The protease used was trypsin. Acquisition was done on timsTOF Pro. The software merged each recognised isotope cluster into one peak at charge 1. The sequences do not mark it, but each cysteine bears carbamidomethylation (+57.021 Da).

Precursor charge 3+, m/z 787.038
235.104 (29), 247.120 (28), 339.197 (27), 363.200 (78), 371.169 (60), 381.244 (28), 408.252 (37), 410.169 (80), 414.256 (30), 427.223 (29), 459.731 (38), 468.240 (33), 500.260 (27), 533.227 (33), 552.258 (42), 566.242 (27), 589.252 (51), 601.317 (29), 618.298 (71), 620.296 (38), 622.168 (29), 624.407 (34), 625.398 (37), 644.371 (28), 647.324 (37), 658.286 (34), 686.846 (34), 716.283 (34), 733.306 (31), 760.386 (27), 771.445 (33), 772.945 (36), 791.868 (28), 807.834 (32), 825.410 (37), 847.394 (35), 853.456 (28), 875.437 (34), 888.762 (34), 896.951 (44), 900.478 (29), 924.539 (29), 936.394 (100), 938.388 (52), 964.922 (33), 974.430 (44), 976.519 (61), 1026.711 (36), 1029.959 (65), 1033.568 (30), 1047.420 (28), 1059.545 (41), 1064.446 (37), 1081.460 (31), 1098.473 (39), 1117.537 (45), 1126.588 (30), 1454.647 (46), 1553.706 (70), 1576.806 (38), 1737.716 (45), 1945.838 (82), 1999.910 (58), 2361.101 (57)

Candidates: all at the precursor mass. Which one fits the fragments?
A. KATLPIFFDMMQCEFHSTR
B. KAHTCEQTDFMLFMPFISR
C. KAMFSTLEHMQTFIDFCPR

Answer A: KATLPIFFDMMQCEFHSTR. Matched b and y ions per candidate: 9 for A, 0 for B and 1 for C.

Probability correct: 99%
Fragment assignments:
363.200: y3
410.169: internal-FFD
500.260: y4
589.252: y9-18^2+
624.407: b6
647.324: y5
936.394: y7
964.922: y15-17^2+
1029.959: y16^2+
1033.568: b9
1047.420: y8-17
1064.446: y8
1945.838: y15